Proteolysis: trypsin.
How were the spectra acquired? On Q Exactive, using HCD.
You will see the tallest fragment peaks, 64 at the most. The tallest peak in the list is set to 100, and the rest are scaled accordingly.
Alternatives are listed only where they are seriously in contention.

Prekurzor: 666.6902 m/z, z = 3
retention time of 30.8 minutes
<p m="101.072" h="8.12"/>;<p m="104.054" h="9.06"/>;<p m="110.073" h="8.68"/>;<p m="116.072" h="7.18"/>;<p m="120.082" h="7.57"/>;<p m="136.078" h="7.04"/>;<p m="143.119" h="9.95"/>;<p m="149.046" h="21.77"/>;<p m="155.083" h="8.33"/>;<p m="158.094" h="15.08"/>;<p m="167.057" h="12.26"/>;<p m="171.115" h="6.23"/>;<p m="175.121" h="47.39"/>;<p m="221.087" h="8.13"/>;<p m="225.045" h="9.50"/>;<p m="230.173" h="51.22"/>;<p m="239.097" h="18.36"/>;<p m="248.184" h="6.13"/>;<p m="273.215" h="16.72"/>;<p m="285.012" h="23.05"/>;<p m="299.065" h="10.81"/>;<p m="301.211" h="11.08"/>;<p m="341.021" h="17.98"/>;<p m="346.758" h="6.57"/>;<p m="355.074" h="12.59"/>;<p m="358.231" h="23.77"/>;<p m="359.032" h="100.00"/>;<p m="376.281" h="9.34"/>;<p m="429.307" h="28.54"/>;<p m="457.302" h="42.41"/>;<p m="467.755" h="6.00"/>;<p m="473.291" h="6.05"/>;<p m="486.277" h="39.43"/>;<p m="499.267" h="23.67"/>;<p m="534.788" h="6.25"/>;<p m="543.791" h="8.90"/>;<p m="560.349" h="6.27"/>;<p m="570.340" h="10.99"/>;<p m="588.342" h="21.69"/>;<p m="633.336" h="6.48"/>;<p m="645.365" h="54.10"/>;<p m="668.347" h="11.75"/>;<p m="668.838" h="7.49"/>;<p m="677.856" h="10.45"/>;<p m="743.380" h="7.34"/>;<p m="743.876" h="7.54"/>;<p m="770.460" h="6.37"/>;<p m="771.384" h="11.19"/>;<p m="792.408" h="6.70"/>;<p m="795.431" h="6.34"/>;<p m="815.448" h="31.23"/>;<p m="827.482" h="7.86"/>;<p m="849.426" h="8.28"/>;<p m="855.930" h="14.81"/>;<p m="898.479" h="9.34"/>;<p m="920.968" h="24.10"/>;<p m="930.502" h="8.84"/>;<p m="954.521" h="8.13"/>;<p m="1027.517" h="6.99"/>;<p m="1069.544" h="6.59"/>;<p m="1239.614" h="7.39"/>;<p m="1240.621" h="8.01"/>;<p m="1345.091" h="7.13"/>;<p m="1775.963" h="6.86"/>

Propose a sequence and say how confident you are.
[TMT6plex]-AGVMGPP[Oxidation]GN[Deamidated]RGSTGPAGIR [98%]

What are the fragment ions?
175.121 [y1], 570.340 [y6], 815.448 [y9], 486.277 [y10++], 543.791 [y11++], 771.384 [y16++], 849.426 [y18++], 301.211 [b1], 358.231 [b2], 457.302 [b3], 588.342 [b4], 645.365 [b5], 1027.517 [b9], 743.380 [b14++], 855.930 [b17++], 158.094 [y1-NH3], 954.521 [y10-NH3], 1069.544 [y11-NH3], 534.788 [y11-H2O++], 1239.614 [y13-NH3], 668.347 [y14-H2O++], 668.838 [y14-NH3++], 273.215 [a1], 429.307 [a3], 560.349 [a4], 143.119 [internal GI-CO], 155.083 [internal GP], 171.115 [internal GI], 104.054 [Imm-M], 230.173 [whole tag], 743.876 [b14++ 13C], 1240.621 [y13-NH3 13C]

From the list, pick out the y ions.
y1, y6, y9, y10, y11, y16 and y18.